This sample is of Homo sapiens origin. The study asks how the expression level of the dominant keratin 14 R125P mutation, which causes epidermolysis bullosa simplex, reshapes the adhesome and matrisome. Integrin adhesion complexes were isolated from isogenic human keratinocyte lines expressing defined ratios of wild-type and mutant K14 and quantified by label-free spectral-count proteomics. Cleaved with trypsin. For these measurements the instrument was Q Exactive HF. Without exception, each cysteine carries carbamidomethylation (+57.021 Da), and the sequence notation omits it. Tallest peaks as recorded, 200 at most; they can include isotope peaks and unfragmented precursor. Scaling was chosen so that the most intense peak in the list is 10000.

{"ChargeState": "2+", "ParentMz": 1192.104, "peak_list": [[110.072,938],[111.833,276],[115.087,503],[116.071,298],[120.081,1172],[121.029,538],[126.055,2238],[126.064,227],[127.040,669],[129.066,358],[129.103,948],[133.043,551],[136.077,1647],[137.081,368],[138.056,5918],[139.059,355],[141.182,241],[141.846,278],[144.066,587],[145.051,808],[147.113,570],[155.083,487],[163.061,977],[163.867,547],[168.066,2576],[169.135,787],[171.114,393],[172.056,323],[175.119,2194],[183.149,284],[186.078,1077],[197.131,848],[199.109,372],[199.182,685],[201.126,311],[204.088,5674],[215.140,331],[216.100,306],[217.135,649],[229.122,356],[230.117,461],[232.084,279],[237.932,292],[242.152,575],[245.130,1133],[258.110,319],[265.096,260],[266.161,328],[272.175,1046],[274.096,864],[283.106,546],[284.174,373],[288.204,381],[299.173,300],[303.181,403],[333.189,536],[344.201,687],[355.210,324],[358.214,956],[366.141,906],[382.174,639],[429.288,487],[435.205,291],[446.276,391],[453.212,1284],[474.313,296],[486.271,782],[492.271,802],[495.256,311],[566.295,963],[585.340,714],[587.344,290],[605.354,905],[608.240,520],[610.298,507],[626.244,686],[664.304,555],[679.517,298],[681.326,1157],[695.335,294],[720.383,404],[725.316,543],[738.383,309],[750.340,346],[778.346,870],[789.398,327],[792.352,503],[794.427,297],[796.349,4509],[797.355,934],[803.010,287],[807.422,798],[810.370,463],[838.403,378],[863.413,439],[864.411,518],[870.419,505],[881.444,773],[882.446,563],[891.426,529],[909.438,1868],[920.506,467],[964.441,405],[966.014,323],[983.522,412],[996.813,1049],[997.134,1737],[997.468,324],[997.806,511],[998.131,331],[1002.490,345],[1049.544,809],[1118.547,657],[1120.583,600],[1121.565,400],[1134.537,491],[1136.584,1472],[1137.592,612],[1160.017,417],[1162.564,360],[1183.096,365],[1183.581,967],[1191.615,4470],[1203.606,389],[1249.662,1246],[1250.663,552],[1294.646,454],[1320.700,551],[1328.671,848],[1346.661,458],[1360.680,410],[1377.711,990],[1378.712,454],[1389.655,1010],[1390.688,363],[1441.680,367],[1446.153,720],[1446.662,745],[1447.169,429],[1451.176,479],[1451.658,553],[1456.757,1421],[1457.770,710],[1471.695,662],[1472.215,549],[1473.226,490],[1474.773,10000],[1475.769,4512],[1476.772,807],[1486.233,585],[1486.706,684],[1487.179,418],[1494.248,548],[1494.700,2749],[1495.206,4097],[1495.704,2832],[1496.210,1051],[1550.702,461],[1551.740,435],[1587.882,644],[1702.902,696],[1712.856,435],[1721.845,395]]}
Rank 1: AVEH(ox)LDDLPGALSELSDLHAHK
Est. probability: 70%
Alternative assignments: something else (30%)
Precursor neutral mass: 2382.193 Da
Identified fragments:
H immonium	110.072
y1-18	129.103
y1	147.113
b2	171.114
internal GAL	242.152
y2-18	266.161
y2	284.174
y3	355.210
internal VEH(ox)	382.174
b4-18	435.205
b4	453.212
y4	492.271
internal VEH(ox)L	495.256
b5	566.295
y5	605.354
b6	681.326
y6	720.383
b7-18	778.346
y7-18	789.398
y15^2	794.427
b7	796.349
b7 13C	797.355
y7	807.422
a8	881.444
a8 13C	882.446
b8-18	891.426
b8	909.438
y8	920.506
y18^2	966.014
y9	1049.544
b11	1134.537
y10	1136.584
y10 13C	1137.592
precursor-18^2	1183.096
precursor-17^2	1183.581
y11	1249.662
y11 13C	1250.663
y12	1320.700
y13-17	1360.680
y13	1377.711
y13 13C	1378.712
y14-18	1456.757
y14-18 13C	1457.770
y14	1474.773
y14 13C	1475.769
y14 13C2	1476.772
y16	1702.902